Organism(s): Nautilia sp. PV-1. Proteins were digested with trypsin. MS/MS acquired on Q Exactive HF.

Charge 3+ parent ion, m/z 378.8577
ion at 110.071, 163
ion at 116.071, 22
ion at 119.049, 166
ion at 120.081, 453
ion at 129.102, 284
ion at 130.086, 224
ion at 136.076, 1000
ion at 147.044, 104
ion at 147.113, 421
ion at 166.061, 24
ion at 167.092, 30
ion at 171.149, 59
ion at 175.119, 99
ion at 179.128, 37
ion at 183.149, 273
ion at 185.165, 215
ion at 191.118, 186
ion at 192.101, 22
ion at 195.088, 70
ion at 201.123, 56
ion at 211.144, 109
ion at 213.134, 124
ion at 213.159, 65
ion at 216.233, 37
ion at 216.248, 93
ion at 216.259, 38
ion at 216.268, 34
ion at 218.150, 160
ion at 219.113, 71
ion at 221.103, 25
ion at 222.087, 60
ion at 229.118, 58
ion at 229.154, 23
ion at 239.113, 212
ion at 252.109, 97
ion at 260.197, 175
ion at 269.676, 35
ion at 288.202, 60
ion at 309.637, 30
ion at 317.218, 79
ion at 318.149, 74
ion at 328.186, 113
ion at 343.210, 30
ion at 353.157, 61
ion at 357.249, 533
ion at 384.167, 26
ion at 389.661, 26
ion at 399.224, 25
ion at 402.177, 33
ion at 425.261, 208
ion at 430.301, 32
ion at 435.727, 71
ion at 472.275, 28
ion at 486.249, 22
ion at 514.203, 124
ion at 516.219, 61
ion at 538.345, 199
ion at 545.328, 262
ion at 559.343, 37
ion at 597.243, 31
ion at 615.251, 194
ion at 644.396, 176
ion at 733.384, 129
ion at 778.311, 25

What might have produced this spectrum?
YTHNFDPLK
ID confidence: confident

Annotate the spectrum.
immonium Y (136.076), y3 (357.249), immonium F (120.081), y1 (147.113), y1-H2O (129.102), int(PL-CO) (183.149), y1-NH3 (130.086), int(TH) (239.113), y2 (260.197), immonium H (110.071), y6 (733.384), int(HNFD) (514.203), int(PL) (211.144), int(HN) (252.109), y7++ (435.727), int(THN) (353.157), b4 (516.219), y3++ (179.128), b3 (402.177), y4 (472.275), b6++ (389.661), b3-H2O (384.167), b6 (778.311), int(TH-H2O) (221.103), y8++ (486.249)
Looks chimeric with: IVDLVAK (2+), giving b2 (213.159), y2 (218.150), y3 (317.218), b3 (328.186), y4 (430.301), y5 (545.328), y6 (644.396)